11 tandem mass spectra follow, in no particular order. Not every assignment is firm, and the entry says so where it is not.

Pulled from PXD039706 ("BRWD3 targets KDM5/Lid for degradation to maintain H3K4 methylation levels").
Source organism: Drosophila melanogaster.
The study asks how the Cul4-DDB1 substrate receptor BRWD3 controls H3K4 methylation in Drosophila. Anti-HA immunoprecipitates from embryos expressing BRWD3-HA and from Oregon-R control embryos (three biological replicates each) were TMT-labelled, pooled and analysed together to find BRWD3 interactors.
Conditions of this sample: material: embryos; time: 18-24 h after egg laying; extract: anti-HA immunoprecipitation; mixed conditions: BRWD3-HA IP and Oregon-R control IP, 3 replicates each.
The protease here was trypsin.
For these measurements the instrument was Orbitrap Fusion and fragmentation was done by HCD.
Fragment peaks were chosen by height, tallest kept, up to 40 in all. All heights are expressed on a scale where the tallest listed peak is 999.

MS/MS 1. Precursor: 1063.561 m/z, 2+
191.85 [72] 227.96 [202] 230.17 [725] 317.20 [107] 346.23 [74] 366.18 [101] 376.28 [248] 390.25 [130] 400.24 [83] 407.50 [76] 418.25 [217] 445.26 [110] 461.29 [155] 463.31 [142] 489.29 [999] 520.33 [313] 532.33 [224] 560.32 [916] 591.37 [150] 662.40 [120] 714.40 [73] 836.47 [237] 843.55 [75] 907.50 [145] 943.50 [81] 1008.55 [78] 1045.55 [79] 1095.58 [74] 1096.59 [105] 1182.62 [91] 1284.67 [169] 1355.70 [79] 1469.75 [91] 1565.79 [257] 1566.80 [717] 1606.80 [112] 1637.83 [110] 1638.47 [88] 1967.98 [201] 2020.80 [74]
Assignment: [TMT6plex]-STAAPGGATSSTASSAAGSK[TMT6plex] isolated at M+1 (very strong)
Elemental formula: C81[13C]8H151N23[15N]2O34
Interpreted peaks: 230.17 intact tag; 317.20 b1; 376.28 y1; 390.25 a2; 400.24 b2-H2O; 418.25 b2; 461.29 a3; 463.31 y2; 489.29 b3; 520.33 y3; 532.33 a4; 560.32 b4; 591.37 y4; 662.40 y5; 714.40 b6; 836.47 y7; 907.50 y8; 943.50 b9; 1008.55 y9; 1095.58 y10; 1096.59 y10 isotope; 1182.62 y11; 1565.79 y16; 1566.80 y16 isotope

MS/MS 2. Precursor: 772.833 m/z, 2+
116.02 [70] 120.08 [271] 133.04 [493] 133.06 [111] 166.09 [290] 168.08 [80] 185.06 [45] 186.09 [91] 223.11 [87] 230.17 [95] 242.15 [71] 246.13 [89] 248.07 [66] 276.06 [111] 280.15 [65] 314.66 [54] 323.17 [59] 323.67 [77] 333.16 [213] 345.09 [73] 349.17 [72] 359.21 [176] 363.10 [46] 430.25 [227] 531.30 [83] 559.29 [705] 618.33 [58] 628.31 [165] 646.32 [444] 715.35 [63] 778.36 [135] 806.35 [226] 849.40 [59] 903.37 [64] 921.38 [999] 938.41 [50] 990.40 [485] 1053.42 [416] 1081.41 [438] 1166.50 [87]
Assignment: [TMT6plex]-EAESC[Carbamidomethyl]DC[Carbamidomethyl]LQGF (very strong)
Elemental formula: C60[13C]4H98N15[15N]O24S2
Interpreted peaks: 120.08 Imm-F; 133.04 Imm-C(cam); 166.09 y1; 186.09 QG internal; 223.11 y2; 230.17 intact tag; 242.15 LQ internal; 248.07 SC[Carbamidomethyl] internal; 276.06 C[Carbamidomethyl]D internal; 333.16 y3-H2O; 345.09 SC[Carbamidomethyl]D-H2O internal; 359.21 b1; 363.10 SC[Carbamidomethyl]D internal; 430.25 b2; 531.30 a3; 559.29 b3; 618.33 a4; 628.31 b4-H2O; 646.32 b4; 778.36 a5; 806.35 b5; 903.37 b6-H2O; 921.38 b6; 1053.42 a7; 1081.41 b7

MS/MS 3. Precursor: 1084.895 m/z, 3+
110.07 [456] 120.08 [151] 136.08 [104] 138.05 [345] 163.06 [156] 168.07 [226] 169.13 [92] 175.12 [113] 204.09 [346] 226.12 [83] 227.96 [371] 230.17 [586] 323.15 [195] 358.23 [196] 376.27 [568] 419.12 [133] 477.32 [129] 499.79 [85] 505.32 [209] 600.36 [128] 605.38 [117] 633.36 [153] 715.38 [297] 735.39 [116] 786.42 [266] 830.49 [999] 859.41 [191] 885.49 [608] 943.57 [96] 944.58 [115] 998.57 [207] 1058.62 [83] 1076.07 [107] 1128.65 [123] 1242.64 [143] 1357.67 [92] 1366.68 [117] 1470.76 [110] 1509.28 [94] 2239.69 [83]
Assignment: [TMT6plex]-QLEDAVIEDNIC[Carbamidomethyl]EEVHANIPQQTK[TMT6plex] isolated at M+1 (strong)
Elemental formula: C133[13C]8H229N35[15N]2O48S
Interpreted peaks: 110.07 Imm-H; 226.12 PQ internal; 230.17 intact tag; 323.15 HAN internal; 358.23 b1; 376.27 y1; 419.12 C[Carbamidomethyl]EE internal; 477.32 y2; 600.36 b3; 605.38 y3; 633.36 y9^2+; 715.38 b4; 786.42 b5; 830.49 y5; 885.49 b6; 943.57 y6; 944.58 y6 isotope; 998.57 b7; 1128.65 y8; 1242.64 b9

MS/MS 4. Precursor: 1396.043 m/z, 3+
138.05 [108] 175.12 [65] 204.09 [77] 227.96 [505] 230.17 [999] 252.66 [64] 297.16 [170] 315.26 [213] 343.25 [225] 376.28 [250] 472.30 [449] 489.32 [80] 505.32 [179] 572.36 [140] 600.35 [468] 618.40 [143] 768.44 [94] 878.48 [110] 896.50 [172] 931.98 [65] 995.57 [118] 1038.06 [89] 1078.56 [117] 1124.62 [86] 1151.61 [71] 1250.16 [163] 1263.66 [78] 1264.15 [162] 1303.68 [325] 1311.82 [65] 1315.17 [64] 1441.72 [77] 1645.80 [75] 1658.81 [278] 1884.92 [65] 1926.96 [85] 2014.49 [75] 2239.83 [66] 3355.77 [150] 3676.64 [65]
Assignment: [TMT6plex]-IEQPAQVESESQ[Deamidated]NVDEVGK[TMT6plex]PEEPQAEMEIEK[TMT6plex] isolated at M+1 (weak) / [TMT6plex]-IEQPAQVESESQN[Deamidated]VDEVGK[TMT6plex]PEEPQAEMEIEK[TMT6plex] isolated at M+1 (very weak) / [TMT6plex]-IEQPAQVESESQNVDEVGK[TMT6plex]PEEPQAEMEIEK[TMT6plex] isolated at M+2 (very weak)
Either deamidation, or the instrument picked a heavier isotope.
Interpreted peaks under the best match: 230.17 intact tag; 297.16 QPA internal; 315.26 a1; 343.25 b1; 376.28 y1; 472.30 b2; 505.32 y2; 572.36 a3; 600.35 b3; 618.40 y3; 768.44 b5; 878.48 y5; 896.50 b6; 995.57 b7; 1078.56 y7; 1124.62 b8; 1264.15 b19^2+; 1303.68 y9; 1315.17 y19^2+; 1441.72 b22^2+; 1645.80 b26-NH3^2+; 1658.81 y12

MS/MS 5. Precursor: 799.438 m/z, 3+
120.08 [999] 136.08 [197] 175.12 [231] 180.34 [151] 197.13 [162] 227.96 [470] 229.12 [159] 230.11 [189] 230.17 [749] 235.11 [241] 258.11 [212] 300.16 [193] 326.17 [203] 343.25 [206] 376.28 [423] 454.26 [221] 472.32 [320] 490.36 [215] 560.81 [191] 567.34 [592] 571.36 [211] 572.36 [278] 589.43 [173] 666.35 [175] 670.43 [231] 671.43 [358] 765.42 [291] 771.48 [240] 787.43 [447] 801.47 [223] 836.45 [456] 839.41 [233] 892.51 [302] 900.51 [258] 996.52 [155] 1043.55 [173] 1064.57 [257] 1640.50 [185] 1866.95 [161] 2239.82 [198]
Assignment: [TMT6plex]-HSLPIDLN[Deamidated]FTQLAEDALLR (moderate)
Interpreted peaks: 120.08 Imm-F; 175.12 y1; 230.17 intact tag; 300.16 DAL internal; 326.17 PID internal; 454.26 b2; 472.32 y4; 560.81 b8^2+; 567.34 b3; 787.43 y7; 892.51 b6; 900.51 y8

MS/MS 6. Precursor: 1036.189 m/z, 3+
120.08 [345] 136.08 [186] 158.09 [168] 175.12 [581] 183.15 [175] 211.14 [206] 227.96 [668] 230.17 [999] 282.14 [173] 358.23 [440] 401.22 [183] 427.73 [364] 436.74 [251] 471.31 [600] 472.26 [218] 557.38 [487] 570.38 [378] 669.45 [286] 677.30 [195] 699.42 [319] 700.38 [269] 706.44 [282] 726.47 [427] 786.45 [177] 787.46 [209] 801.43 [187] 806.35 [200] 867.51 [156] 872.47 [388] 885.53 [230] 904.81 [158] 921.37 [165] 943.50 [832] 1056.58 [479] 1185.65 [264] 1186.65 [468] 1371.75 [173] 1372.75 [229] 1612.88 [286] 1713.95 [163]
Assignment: [TMT6plex]-AVAVVGLGQEGAGFNDLENIDEGMENAR isolated at M+2 (moderate)
Interpreted peaks: 120.08 Imm-F; 158.09 y1-NH3; 175.12 y1; 230.17 intact tag; 471.31 b3; 570.38 b4; 669.45 b5; 677.30 y6; 726.47 b6; 806.35 y7; 921.37 y8

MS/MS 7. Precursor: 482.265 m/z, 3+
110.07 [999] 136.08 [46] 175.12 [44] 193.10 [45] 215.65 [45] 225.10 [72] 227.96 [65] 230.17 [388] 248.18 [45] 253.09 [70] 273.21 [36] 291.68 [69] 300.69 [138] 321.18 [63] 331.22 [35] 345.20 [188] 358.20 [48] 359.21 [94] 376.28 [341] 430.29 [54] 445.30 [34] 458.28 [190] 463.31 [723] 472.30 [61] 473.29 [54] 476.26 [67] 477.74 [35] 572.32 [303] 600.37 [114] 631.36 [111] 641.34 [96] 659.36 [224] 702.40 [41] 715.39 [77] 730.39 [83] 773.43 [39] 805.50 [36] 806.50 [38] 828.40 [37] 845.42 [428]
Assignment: [TMT6plex]-DINSADHSK[TMT6plex] (very strong)
Elemental formula: C55[13C]8H103N15[15N]2O21
Interpreted peaks: 110.07 Imm-H; 225.10 HS internal; 230.17 intact tag; 253.09 DH internal; 291.68 y3-H2O^2+; 300.69 y3^2+; 345.20 b1; 358.20 y4^2+; 376.28 y1; 430.29 a2; 445.30 y2-H2O; 458.28 b2; 463.31 y2; 476.26 precursor-H2O^3+; 572.32 b3; 600.37 y3; 631.36 a4; 641.34 b4-H2O; 659.36 b4; 702.40 a5; 715.39 y4; 730.39 b5; 828.40 b6-NH3; 845.42 b6

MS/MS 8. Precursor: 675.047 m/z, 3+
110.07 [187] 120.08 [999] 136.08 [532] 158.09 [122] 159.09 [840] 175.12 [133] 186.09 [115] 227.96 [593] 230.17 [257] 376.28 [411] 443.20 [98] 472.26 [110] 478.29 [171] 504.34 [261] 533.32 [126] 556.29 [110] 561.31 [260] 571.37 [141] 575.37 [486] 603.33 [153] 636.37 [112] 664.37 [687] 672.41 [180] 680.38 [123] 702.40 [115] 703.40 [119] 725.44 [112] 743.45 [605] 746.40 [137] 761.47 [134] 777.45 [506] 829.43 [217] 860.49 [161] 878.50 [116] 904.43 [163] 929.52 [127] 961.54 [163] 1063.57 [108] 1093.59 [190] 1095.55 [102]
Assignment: [TMT6plex]-IVETAWEGFSVAQK[TMT6plex] (very strong)
Elemental formula: C88[13C]8H149N19[15N]2O26
Interpreted peaks: 120.08 Imm-F; 159.09 Imm-W; 230.17 intact tag; 376.28 y1; 504.34 y2; 571.37 b3; 575.37 y3; 672.41 b4; 725.44 b5-H2O; 743.45 b5; 761.47 y5

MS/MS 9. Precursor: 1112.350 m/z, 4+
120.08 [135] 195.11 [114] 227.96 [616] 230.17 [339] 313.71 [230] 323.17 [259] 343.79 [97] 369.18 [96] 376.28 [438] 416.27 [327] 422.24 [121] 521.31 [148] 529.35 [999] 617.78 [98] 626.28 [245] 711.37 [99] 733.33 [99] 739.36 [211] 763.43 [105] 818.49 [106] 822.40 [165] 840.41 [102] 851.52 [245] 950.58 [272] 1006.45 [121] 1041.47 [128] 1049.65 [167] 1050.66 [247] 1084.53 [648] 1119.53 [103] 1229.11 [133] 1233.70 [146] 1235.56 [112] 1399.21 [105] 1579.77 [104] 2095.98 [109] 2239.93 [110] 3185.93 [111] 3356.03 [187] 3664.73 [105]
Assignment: [TMT6plex]-SVLPPQVVPPPPPFEEDLDETLVGDTTLNSTLNNTLK[TMT6plex] isolated at M+1 (weak)
Interpreted peaks: 120.08 Imm-F; 230.17 intact tag; 323.17 PPQ internal; 376.28 y1; 416.27 b2; 422.24 PPQV internal; 521.31 PPQVV internal; 529.35 b3; 818.49 y5; 851.52 b6; 950.58 b7; 1049.65 b8; 1050.66 b8 isotope; 1233.70 y9

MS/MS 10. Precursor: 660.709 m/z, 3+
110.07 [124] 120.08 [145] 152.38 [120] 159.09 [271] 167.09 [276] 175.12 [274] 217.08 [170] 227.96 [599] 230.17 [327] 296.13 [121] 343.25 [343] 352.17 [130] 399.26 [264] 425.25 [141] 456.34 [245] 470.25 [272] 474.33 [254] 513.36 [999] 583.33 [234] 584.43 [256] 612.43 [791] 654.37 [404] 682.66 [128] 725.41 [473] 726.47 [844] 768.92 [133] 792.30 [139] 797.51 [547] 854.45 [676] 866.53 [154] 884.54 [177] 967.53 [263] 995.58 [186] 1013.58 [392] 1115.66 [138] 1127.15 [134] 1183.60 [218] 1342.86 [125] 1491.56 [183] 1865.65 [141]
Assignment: [TMT6plex]-LLGVNASELEAALTH[Carbamidomethyl]R (moderate)
Interpreted peaks: 110.07 Imm-H; 175.12 y1; 217.08 SE internal; 230.17 intact tag; 296.13 TH[Carbamidomethyl] internal; 343.25 b1; 352.17 y2-NH3; 456.34 b2; 470.25 y3; 513.36 b3; 583.33 y4; 584.43 a4; 612.43 b4; 654.37 y5; 725.41 y6; 726.47 b5; 797.51 b6; 854.45 y7; 866.53 b7-H2O; 884.54 b7; 967.53 y8; 995.58 b8-H2O; 1013.58 b8; 1183.60 y10

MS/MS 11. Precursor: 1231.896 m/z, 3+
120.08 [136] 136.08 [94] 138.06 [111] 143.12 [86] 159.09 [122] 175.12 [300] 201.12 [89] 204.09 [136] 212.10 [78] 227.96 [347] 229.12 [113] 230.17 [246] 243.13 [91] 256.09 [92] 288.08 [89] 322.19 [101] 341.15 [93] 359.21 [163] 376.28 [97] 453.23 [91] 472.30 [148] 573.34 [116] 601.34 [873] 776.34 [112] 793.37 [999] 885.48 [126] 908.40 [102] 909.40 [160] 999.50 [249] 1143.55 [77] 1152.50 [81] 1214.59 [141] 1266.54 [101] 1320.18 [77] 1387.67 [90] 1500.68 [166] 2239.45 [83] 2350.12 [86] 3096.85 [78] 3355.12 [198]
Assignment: [TMT6plex]-ELEPWDSGANGDIDIELDSAANGWDPNEMFR isolated at M+1 (moderate) / [TMT6plex]-ELEPWDSGANGDIDIELDSAAN[Deamidated]GWDPNEMFR (very weak)
Either deamidation, or the instrument picked a heavier isotope.
Interpreted peaks under the best match: 120.08 Imm-F; 159.09 Imm-W; 175.12 y1; 201.12 DI-CO internal; 212.10 PN internal; 229.12 DI internal; 230.17 intact tag; 243.13 LE internal; 322.19 y2; 341.15 PNE internal; 359.21 b1; 453.23 y3; 472.30 b2; 573.34 a3; 601.34 b3; 776.34 y6-NH3; 793.37 y6; 908.40 y7; 909.40 y7 isotope; 999.50 b6; 1143.55 b8; 1214.59 b9; 1500.68 b12